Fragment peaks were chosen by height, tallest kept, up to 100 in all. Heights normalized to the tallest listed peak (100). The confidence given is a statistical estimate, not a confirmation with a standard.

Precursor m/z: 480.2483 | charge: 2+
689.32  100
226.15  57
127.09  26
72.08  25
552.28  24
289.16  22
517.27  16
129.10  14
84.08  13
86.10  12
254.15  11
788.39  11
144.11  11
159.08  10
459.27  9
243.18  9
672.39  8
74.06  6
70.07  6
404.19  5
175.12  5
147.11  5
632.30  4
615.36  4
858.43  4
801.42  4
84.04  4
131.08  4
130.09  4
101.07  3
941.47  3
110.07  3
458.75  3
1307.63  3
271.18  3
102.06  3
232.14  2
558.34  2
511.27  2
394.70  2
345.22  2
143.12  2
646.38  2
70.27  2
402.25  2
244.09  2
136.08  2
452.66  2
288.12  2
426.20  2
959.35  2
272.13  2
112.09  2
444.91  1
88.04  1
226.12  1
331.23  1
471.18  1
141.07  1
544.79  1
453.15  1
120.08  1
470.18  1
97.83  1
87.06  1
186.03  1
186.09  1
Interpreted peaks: no assignments
Ranking: no reliable match
Measured neutral mass: 958.482 Da

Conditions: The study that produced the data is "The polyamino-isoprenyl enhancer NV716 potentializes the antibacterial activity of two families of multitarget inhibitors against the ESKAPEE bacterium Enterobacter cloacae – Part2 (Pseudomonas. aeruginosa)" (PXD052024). The sample material stems from Pseudomonas aeruginosa BWHPSA046. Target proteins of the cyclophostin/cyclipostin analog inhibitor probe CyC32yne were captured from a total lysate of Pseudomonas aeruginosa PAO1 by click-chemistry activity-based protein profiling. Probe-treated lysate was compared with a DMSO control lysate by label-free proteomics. Cleaved with trypsin. For these measurements the instrument was Q Exactive Plus. Note that fragments of known charge are reported as if singly charged.